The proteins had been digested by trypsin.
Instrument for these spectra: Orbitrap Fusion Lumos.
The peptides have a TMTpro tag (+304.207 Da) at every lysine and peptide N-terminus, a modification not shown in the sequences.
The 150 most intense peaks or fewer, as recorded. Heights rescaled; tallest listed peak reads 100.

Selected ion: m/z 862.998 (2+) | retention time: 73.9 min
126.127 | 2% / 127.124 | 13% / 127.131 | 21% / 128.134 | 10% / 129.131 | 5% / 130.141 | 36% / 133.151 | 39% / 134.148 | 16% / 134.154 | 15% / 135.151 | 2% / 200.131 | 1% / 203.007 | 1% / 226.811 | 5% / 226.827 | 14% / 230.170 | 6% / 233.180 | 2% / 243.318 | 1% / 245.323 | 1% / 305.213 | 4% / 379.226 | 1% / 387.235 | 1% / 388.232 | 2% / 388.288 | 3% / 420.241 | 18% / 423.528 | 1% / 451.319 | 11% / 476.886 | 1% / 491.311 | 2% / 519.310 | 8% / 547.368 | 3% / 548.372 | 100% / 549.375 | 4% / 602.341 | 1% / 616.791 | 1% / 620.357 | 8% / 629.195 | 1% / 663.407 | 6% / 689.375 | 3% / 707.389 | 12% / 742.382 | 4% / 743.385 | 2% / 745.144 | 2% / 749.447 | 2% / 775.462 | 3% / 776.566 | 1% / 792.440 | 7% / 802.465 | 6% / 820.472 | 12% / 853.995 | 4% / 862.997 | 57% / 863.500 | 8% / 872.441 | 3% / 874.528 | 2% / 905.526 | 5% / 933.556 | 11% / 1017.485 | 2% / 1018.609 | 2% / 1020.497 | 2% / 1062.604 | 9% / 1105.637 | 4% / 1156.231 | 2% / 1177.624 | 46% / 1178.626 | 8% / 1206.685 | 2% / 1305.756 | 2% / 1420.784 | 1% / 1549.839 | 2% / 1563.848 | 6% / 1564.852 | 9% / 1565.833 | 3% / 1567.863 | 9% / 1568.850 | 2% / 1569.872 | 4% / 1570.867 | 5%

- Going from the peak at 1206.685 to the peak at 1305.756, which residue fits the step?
  Observed difference: 99.071. Matching residue: valine (V). Residue mass: 99.068.

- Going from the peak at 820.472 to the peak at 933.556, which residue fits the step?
  Gap of 113.084 observed, consistent with residue mass 113.084 for leucine or isoleucine (L/I).

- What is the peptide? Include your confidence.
  DVTSLLEDPK, 0.99

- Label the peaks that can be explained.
  126.127 is tag reporter, 127.124 is tag reporter, 127.131 is tag reporter, 128.134 is tag reporter, 129.131 is tag reporter, 130.141 is tag reporter, 133.151 is tag reporter, 134.148 is tag reporter, 134.154 is tag reporter, 135.151 is tag reporter, 305.213 is intact tag, 420.241 is b1, 451.319 is y1, 491.311 is a2, 519.310 is b2, 548.372 is y2, 549.375 is y2 isotope, 602.341 is b3-H2O, 620.357 is b3, 689.375 is b4-H2O, 707.389 is b4, 792.440 is y4, 802.465 is b5-H2O, 820.472 is b5, 853.995 is parent-H2O 2+, 862.997 is parent 2+, 863.500 is parent 2+ isotope, 905.526 is y5, 933.556 is b6, 1018.609 is y6, 1062.604 is b7, 1105.637 is y7, 1177.624 is b8, 1178.626 is b8 isotope, 1206.685 is y8, 1305.756 is y9